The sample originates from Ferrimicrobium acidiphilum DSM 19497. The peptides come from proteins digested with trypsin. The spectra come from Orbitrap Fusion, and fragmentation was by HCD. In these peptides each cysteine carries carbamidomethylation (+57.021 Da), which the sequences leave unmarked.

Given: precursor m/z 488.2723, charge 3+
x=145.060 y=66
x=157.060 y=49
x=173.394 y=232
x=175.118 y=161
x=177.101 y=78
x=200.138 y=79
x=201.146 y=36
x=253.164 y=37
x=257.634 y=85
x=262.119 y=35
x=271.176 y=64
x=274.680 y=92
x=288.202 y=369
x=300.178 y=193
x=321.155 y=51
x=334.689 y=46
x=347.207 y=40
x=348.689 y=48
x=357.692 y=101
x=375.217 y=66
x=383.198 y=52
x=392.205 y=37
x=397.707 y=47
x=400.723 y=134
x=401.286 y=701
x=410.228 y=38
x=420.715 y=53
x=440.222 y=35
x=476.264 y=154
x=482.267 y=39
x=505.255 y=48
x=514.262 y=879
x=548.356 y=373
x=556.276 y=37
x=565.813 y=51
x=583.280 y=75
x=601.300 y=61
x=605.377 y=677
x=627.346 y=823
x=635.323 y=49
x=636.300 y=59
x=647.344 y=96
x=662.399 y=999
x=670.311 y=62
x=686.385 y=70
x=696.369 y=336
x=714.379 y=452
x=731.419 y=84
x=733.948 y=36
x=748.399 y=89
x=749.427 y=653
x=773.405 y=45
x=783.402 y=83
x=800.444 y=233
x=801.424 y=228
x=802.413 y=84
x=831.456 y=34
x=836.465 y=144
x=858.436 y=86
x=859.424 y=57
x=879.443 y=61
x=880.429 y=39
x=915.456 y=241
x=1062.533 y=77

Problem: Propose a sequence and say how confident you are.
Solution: IREDLSSGGFILR [0.99]

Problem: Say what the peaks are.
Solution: 175.12: y1 +R; 288.20: y2 +L; 401.29: y3 +I; 201.15: y3++; 548.36: y4 +F; 274.68: y4++; 605.38: y5 +G; 662.40: y6 +G; 749.43: y7 +S; 375.22: y7++; 836.47: y8 +S; 514.26: b4; 257.63: b4++; 627.35: b5 +L; 714.38: b6 +S; 357.69: b6++; 801.42: b7 +S; 858.44: b8 +G; 915.46: b9 +G; 1062.53: b10 +F; 271.18: y2-NH3; 731.42: y7-H2O; 410.23: y8-NH3++; 253.16: b2-NH3; 696.37: b6-H2O; 348.69: b6-H2O++; 783.40: b7-H2O; 392.21: b7-H2O++; 420.72: b8-H2O++; 686.39: a6; 482.27: prec-H2O+++; 145.06: internal-SG; 262.12: internal-GGF

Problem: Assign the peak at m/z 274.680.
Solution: m/z 274.680 is due to y4++, that is, the last 4 residues (FILR), charge 2+.